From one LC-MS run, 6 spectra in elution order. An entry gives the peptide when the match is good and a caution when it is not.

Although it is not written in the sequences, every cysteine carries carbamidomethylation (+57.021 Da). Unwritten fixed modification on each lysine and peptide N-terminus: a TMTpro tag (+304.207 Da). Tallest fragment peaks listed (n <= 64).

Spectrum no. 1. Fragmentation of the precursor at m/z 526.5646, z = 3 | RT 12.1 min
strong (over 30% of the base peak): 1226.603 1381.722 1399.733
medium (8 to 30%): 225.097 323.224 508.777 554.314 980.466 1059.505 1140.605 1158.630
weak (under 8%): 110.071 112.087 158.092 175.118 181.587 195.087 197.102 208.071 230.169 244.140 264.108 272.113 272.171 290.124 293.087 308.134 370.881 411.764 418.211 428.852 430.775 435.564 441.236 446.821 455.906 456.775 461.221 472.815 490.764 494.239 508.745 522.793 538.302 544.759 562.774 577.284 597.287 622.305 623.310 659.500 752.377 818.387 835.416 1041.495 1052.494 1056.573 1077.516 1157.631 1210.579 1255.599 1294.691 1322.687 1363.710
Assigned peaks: -
Possible peptides: unassigned

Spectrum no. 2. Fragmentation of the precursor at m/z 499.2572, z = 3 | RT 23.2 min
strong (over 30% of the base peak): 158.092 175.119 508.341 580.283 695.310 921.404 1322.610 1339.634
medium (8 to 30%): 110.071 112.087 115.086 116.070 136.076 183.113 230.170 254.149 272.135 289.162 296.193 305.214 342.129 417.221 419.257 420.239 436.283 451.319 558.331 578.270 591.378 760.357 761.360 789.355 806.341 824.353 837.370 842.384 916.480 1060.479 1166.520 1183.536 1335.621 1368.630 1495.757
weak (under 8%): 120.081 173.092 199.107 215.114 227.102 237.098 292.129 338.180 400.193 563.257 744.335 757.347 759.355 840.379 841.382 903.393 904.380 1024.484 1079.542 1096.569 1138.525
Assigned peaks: -
Possible peptides: unidentified

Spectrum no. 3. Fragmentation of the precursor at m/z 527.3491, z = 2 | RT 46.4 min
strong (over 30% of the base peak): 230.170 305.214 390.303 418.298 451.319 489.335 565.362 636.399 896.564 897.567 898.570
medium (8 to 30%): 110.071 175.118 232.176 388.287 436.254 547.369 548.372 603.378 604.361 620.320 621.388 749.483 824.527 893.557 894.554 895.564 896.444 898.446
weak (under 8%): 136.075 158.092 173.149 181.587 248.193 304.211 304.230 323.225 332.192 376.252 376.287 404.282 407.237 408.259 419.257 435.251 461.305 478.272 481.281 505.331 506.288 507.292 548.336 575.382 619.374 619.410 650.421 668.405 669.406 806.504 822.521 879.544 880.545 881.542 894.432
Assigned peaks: -
Possible peptides: unknown

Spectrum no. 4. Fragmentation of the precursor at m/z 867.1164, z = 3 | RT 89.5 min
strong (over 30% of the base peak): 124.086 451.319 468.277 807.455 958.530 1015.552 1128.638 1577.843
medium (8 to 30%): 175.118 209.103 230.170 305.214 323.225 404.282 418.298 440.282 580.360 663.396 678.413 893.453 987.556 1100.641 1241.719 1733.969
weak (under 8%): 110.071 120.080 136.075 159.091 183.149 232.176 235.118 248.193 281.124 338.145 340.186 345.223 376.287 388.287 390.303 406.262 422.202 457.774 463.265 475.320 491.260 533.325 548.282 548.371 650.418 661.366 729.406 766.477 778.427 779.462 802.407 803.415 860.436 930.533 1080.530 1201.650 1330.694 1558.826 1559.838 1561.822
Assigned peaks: -
Possible peptides: no reliable match

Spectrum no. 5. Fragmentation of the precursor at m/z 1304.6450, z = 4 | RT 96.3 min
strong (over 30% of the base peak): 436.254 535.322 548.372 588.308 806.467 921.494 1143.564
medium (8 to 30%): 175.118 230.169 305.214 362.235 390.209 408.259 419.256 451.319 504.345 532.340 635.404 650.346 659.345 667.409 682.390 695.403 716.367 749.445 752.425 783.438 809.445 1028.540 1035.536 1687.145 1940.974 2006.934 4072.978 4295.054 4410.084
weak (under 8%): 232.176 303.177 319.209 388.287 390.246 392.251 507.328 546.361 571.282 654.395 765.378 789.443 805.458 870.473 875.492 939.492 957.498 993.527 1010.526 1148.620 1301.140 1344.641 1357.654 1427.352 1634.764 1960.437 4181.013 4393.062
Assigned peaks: -
Possible peptides: not identified

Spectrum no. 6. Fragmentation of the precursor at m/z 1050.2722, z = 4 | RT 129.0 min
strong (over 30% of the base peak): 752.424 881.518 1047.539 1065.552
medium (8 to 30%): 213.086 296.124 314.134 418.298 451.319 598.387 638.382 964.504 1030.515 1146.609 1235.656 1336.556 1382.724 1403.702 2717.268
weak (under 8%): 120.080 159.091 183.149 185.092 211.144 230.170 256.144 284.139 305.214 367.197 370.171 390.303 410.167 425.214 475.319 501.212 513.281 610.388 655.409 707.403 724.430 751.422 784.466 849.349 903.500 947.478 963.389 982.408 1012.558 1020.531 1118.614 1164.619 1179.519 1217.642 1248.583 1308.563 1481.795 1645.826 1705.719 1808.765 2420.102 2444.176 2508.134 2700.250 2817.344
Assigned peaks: -
Possible peptides: none found

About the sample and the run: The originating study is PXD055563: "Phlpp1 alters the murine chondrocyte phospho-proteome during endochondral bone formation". Biological source: Mus musculus. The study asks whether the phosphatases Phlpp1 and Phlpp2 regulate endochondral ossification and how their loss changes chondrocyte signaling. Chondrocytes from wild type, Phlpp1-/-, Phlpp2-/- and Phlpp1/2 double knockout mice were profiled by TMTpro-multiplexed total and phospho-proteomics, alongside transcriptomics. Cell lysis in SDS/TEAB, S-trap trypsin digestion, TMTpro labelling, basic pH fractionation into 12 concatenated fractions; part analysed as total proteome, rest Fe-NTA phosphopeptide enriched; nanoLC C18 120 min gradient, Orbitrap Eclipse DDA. Sample details: material: chondrocytes; extract: total protein (unenriched); fraction: 02. Protein cleavage by trypsin.